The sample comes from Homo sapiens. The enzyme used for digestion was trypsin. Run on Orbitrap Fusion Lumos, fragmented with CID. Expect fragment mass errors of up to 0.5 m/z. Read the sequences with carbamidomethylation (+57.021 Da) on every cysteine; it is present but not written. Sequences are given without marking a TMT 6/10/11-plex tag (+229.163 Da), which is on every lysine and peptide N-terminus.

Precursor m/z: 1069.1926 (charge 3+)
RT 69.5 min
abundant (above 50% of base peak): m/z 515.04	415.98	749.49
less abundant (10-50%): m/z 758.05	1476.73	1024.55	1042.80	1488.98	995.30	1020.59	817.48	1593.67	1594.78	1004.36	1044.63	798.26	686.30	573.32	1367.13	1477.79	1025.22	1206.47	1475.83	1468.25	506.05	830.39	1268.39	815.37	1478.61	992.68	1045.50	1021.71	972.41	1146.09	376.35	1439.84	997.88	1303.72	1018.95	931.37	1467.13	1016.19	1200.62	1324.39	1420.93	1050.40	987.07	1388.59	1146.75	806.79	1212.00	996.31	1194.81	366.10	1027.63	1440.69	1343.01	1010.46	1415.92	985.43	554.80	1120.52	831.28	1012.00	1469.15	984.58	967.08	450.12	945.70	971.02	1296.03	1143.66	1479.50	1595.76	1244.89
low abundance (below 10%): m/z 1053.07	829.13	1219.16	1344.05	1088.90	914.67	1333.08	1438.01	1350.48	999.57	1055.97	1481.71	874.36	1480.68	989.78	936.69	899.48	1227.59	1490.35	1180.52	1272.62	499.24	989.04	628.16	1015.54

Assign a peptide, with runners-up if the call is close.
TIELMNTSVMEDQNEDES[Phospho]PKK (very strong, 99%)

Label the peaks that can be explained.
y5-H3PO4^2+ 515.04
y3^2+ 415.98
y9-H3PO4^2+ 758.05
y13-H3PO4^2+ 995.30
b5 817.48
b12 1593.67
b12 M+1 1594.78
b4 686.30
b3 573.32
y3 830.39
y1 376.35
b6 931.37
b9-H2O 1200.62
b20^2+ 1415.92
y3 M+1 831.28
y6-H3PO4 1143.66
y4-H3PO4 899.48
y7-H3PO4 1272.62

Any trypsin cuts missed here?
The peptide has 1, after K20.

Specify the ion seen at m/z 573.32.
You are looking at b3 at m/z 573.32, which corresponds to the first 3 residues (TIE), charge 1+.

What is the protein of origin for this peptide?
Isoform B of F-box/WD repeat-containing protein 11 (FBXW11, Q9UKB1-3), residues 11 to 31.